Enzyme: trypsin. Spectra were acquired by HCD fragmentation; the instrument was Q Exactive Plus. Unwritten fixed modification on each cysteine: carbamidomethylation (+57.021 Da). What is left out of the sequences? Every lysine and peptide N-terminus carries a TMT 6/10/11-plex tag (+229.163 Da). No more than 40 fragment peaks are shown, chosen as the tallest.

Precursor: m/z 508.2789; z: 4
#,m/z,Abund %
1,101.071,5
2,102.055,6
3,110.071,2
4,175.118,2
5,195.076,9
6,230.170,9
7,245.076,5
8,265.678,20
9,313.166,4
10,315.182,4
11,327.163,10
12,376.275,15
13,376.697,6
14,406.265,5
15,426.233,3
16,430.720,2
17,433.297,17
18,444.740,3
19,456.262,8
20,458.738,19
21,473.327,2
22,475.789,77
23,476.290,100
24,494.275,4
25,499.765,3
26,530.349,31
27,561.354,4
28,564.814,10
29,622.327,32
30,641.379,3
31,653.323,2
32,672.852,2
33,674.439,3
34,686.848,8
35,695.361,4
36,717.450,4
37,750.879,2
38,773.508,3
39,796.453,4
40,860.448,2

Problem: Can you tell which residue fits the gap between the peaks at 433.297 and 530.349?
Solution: Peak-to-peak difference 97.052; matches proline (P), residue mass 97.053.

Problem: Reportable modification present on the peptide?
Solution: Negative.

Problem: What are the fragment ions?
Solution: 376.275: y1, 433.297: y2, 530.349: y3, 265.678: y3++, 315.182: b3++, 458.738: b6++, 564.814: b8++, 622.327: b9++, 686.848: b10++, 750.879: b11++, 641.379: y4-NH3, 101.071: imm. Q, 102.055: imm. E, 230.170: tag ion

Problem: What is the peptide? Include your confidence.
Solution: RQDGTEVLDEQPGK, probability 99%

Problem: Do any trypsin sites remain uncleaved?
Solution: 1, namely after R1.